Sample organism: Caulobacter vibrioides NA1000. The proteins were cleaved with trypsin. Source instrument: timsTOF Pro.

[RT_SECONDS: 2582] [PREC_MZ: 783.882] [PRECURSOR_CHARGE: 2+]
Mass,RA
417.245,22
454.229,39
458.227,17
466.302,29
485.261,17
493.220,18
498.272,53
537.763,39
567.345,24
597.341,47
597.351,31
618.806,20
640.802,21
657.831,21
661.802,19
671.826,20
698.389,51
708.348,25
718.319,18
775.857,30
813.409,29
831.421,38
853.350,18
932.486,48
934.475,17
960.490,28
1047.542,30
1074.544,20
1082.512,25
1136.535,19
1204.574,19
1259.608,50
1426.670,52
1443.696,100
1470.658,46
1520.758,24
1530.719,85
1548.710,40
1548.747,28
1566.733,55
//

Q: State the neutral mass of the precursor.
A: Applying (m/z − 1.00728) × 2 yields 1565.749 Da.

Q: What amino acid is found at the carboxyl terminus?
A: S = serine.

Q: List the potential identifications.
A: MPGVLVTDFNQGTTS
Estimated probability: 90%

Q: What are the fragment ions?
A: int. PGVLV (466.30) | y5 (493.22) | b5 (498.27) | int. PGVLVT (567.35) | b6 (597.34) | b7 (698.39) | b8 (813.41) | a9 (932.49) | b9 (960.49) | b10 (1074.54) | b12 (1259.61) | b14-H2O (1443.70) | precursor (1566.73)

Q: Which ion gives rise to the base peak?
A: m/z 1443.696: b14-H2O, the first 14 residues (MPGVLVTDFNQGTT), charge 1+ after loss of water.